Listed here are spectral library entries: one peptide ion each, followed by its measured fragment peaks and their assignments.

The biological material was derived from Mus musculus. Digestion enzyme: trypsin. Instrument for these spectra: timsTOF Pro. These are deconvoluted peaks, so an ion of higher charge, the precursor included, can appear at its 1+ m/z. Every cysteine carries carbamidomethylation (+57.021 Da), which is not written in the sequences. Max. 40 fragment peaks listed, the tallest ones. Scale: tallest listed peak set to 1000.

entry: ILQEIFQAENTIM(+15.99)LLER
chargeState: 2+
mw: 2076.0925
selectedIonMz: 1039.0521
Mz: [355.244, 371.193, 417.238, 484.274, 486.266, 512.279, 514.248, 516.291, 530.323, 569.363, 597.352, 631.330, 638.334, 667.840, 677.366, 679.368, 744.419, 745.434, 833.375, 846.457, 857.620, 872.488, 925.960, 926.482, 1005.523, 1070.574, 1112.581, 1134.570, 1202.608, 1205.605, 1206.625, 1335.682, 1390.991, 1480.732, 1481.755, 1486.718, 1607.875, 1831.943, 2077.138, 2349.453]
intensity: [172, 260, 272, 796, 276, 158, 160, 496, 240, 193, 763, 258, 163, 167, 298, 181, 539, 267, 171, 168, 211, 320, 168, 179, 243, 176, 202, 357, 160, 274, 282, 167, 234, 239, 406, 160, 159, 213, 1000, 228]
ann: [null, null, "y3", "b4", null, null, null, null, "y4", "a5", "b5", null, null, null, "y5", null, "b6", null, null, null, null, "b7", "y15^2", "b8-17", "y8", "y9-64", null, "y9", null, "y10", null, null, null, "y12", null, null, null, null, null, null]
Certainty: secure

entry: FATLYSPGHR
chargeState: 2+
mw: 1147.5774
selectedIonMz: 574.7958
Mz: [255.109, 284.596, 302.140, 320.160, 386.215, 387.237, 407.221, 417.204, 430.299, 459.200, 466.253, 484.248, 553.282, 555.241, 609.287, 617.959, 621.258, 692.340, 716.345, 720.327, 739.348, 805.414, 813.400, 829.435, 830.431, 833.415, 835.423, 876.454, 886.443, 904.451, 912.471, 930.481, 975.508, 976.535, 998.535, 1003.524, 1020.586, 1125.622, 1131.577, 1149.623]
intensity: [24, 30, 36, 35, 25, 51, 24, 44, 37, 31, 105, 27, 211, 25, 25, 29, 40, 39, 460, 302, 30, 95, 28, 59, 85, 208, 50, 110, 33, 490, 24, 129, 60, 56, 38, 112, 73, 49, 135, 1000]
ann: [null, null, null, "b3", null, null, null, null, null, null, "y4", null, "y5", null, null, null, null, null, "y6", null, null, null, null, "y7", null, null, null, null, null, null, "y8-18", "y8", null, null, null, null, null, null, null, null]
Certainty: secure